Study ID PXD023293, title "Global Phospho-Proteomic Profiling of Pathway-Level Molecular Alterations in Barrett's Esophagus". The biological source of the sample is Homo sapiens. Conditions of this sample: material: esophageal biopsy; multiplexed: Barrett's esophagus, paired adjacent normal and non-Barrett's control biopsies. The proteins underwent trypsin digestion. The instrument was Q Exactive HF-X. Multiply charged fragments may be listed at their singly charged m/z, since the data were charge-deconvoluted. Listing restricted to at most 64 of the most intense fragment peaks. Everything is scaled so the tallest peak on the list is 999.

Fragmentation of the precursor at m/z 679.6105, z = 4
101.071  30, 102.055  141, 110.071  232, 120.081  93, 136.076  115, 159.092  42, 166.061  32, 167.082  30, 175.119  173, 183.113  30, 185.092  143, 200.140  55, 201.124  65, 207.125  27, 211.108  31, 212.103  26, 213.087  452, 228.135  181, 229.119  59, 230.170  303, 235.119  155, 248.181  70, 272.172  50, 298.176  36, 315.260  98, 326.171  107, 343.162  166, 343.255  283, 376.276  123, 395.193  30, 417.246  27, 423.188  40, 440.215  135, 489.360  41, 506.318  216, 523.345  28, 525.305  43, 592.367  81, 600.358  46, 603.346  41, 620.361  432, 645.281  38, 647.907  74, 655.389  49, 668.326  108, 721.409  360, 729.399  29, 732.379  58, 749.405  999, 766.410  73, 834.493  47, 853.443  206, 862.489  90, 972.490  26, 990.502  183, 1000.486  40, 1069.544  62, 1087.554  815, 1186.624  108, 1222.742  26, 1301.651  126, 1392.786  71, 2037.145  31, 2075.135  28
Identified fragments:
175.119 → y(1) +R
417.246 → y(3) +LE
603.346 → y(5) +SV
766.410 → y(6) +Y
853.443 → y(7) +S
990.502 → y(8) +H
1087.554 → y(9) +P
1186.624 → y(10) +V
1301.651 → y(11) +D
343.255 → b(1) +[TMT6plex]-I
506.318 → b(2) +Y
620.361 → b(3) +N
749.405 → b(4) +E
862.489 → b(5) +I
972.490 → y(8)-H2O
1069.544 → y(9)-H2O
732.379 → b(4)-NH3
315.260 → a(1)
592.367 → a(3)
721.409 → a(4)
834.493 → a(5)
185.092 → internal PD-CO
200.140 → internal IN-CO
201.124 → internal DI-CO
207.125 → internal PH-CO
213.087 → internal PD
228.135 → internal IN
229.119 → internal DI
235.119 → internal PH
326.171 → internal IPD
343.162 → internal DIN
440.215 → internal PDIN
668.326 → internal PDINLD
102.055 → Imm-E
110.071 → Imm-H
136.076 → Imm-Y
230.170 → intact tag
ID: [TMT6plex]-IYNEIPDINLDVPHSYSVLER
Assignment confidence: 0.99
Competing matches: none
Modified residues: a TMT 6/10/11-plex tag on the N-terminus
Calculated monoisotopic mass: 2714.4118 Da
Error: +0.4 ppm
Intensity explained: 85%
Cleavages seen: 14 of 20
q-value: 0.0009
Protein: Programmed cell death protein 4 (PDCD4, Q53EL6)